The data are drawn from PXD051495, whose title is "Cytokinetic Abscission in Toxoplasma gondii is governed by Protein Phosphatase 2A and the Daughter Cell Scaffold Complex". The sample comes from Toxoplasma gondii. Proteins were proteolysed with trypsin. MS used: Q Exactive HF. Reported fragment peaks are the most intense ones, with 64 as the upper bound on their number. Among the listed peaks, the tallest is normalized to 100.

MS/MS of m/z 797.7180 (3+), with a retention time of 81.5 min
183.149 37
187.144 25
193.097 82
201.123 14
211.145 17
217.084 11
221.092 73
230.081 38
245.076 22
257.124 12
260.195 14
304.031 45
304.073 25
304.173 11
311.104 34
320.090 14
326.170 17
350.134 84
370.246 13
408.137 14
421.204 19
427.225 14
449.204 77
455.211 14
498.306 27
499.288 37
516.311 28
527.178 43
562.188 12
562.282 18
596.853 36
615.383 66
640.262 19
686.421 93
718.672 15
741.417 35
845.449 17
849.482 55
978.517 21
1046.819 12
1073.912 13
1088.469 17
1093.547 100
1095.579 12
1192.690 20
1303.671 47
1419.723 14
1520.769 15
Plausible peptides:
* GYEVIYM[Oxidation]TDPIDEYAVQQLK: 99%
Modifications: oxidation on M7; Monoisotopic mass: 2390.1352 Da; Mass error: -1.3 ppm; Bonds covered: 12 of 19; Precursor neutral mass: 2390.132 Da
Annotated peaks:
- 183.149: int(PI-CO)
- 193.097: a2
- 211.145: int(PI)
- 221.092: b2
- 245.076: int(DE)
- 257.124: int(QQ)
- 260.195: y2
- 311.104: int(YM[Oxidation])
- 326.170: int(DPI)
- 350.134: b3
- 370.246: y3-H2O
- 408.137: int(DEY)
- 449.204: b4
- 455.211: int(PIDE)
- 498.306: y4-H2O
- 499.288: y4-NH3
- 516.311: y4
- 527.178: int(YM[Oxidation]TD)
- 562.282: b5
- 615.383: y5
- 686.421: y6
- 849.482: y7
- 978.517: y8
- 1088.469: b9
- 1093.547: y9
- 1303.671: y11